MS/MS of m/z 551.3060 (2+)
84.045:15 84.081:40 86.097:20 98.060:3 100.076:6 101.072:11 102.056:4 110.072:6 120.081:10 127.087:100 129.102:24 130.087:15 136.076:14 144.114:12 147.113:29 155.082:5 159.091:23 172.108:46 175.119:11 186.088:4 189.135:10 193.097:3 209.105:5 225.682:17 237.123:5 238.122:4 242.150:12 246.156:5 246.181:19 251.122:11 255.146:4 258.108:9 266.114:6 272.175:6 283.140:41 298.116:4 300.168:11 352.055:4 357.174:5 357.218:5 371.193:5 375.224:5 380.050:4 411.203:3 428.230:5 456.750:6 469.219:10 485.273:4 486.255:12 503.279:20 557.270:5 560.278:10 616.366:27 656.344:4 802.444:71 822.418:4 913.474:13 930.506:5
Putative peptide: K[Carbamyl]QWLQEVK
Reliability: 0.60
Not ruled out: [Carbamyl]-KQWLQEVK [0.30]
Localization is not certain.
Organism: Homo sapiens
Ions assigned (best match):
84.045: immonium E-18
84.081: immonium K-17
86.097: immonium L/I
101.072: immonium Q
102.056: immonium E
129.102: y1-18
130.087: y1-17
144.114: a1
147.113: y1
159.091: immonium W
242.150: internal LQ
246.181: y2
258.108: internal QE
272.175: a2
283.140: b2-17
300.168: b2
357.174: internal QEV
357.218: y3-18
371.193: internal LQE
375.224: y3
428.230: internal QWL
456.750: y7-18^2
469.219: b3-17
485.273: y4-18
503.279: y4
557.270: internal WLQE
616.366: y5
802.444: y6
913.474: y7-17
930.506: y7

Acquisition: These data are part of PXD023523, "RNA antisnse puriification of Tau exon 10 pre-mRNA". Organism: Homo sapiens. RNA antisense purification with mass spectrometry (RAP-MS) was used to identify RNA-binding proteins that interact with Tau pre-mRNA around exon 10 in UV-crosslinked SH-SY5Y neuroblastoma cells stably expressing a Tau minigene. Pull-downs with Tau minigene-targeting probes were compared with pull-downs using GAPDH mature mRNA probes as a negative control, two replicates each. Peptides were generated by digestion with trypsin. MS2 spectra: HCD, acquired on Q Exactive HF.